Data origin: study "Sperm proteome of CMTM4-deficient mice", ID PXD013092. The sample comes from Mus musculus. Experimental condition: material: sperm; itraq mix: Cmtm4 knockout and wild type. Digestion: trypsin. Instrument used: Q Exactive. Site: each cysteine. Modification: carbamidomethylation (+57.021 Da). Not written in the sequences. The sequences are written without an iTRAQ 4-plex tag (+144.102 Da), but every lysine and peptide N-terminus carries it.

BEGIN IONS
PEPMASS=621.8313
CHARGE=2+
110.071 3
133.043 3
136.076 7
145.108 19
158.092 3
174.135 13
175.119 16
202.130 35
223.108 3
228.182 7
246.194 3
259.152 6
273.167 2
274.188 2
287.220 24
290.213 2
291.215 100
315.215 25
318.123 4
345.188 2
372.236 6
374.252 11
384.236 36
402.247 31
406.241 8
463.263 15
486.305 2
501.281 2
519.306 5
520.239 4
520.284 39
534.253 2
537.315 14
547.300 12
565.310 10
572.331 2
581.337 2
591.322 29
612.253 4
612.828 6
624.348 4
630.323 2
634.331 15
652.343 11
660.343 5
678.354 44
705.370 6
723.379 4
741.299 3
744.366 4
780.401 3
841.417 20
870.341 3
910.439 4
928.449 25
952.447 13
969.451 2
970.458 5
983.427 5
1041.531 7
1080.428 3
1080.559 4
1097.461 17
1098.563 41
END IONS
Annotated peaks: 291.22 (y(1)); 406.24 (y(2)); 463.26 (y(3)); 520.28 (y(4)); 591.32 (y(5)); 678.35 (y(6)); 841.42 (y(7)); 928.45 (y(8)); 1041.53 (y(9)); 202.13 (b(1)); 315.22 (b(2)); 402.25 (b(3)); 565.31 (b(4)); 652.34 (b(5)); 723.38 (b(6)); 780.40 (b(7)); 952.45 (b(9)); 274.19 (y(1)-NH3); 660.34 (y(6)-H2O); 910.44 (y(8)-H2O); 384.24 (b(3)-H2O); 547.30 (b(4)-H2O); 634.33 (b(5)-H2O); 705.37 (b(6)-H2O); 174.14 (a(1)); 287.22 (a(2)); 374.25 (a(3)); 537.32 (a(4)); 624.35 (a(5)); 612.83 (parent-H2O²⁺); 136.08 (immonium Y); 145.11 (tag ion)
Possible sequences:
  GLSYSAGGDK - high, 99%
Modifications: only the fixed ones
Formula: C48[13C]6H87N13[15N]2O18
Precursor mass error: -1.2 ppm
Intensity explained: 77%
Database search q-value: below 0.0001
Neutral mass: 1241.648 Da